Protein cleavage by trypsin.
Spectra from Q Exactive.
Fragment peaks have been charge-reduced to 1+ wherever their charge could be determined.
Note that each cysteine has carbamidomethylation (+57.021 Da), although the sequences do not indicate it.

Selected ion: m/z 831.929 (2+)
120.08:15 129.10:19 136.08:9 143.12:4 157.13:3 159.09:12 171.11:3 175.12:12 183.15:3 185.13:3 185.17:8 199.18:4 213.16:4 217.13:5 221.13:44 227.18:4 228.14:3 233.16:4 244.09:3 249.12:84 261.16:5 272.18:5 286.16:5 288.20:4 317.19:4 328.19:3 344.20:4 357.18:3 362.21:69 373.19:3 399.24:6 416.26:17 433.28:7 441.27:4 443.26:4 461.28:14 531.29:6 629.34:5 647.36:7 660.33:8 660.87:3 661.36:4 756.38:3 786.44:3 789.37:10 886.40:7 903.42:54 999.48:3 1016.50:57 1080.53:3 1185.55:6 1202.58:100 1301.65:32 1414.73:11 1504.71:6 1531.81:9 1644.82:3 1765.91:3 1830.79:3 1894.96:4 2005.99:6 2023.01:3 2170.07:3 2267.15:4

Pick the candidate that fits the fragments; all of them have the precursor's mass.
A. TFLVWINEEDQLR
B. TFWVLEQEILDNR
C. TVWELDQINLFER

It is A, TFLVWINEEDQLR. Matching b and y ions: 15 for A, 5 for B and 2 for C.

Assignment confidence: 0.99
Assignments: [(175.12, "y1 +R"), (288.20, "y2 +L"), (416.26, "y3 +Q"), (531.29, "y4 +D"), (660.33, "y5 +E"), (789.37, "y6 +E"), (903.42, "y7 +N"), (1016.50, "y8 +I"), (1202.58, "y9 +W"), (1301.65, "y10 +V"), (1414.73, "y11 +L"), (249.12, "b2 +TF"), (362.21, "b3 +L"), (461.28, "b4 +V"), (647.36, "b5 +W"), (399.24, "y3-NH3"), (886.40, "y7-NH3"), (999.48, "y8-NH3"), (1185.55, "y9-NH3"), (344.20, "b3-H2O"), (443.26, "b4-H2O"), (629.34, "b5-H2O"), (221.13, "a2"), (433.28, "a4"), (185.17, "internal-LV-CO"), (213.16, "internal-LV"), (228.14, "internal-IN"), (233.16, "internal-FL-CO"), (244.09, "internal-NE"), (261.16, "internal-FL"), (286.16, "internal-VW"), (357.18, "internal-INE"), (120.08, "immonium F"), (159.09, "immonium W")]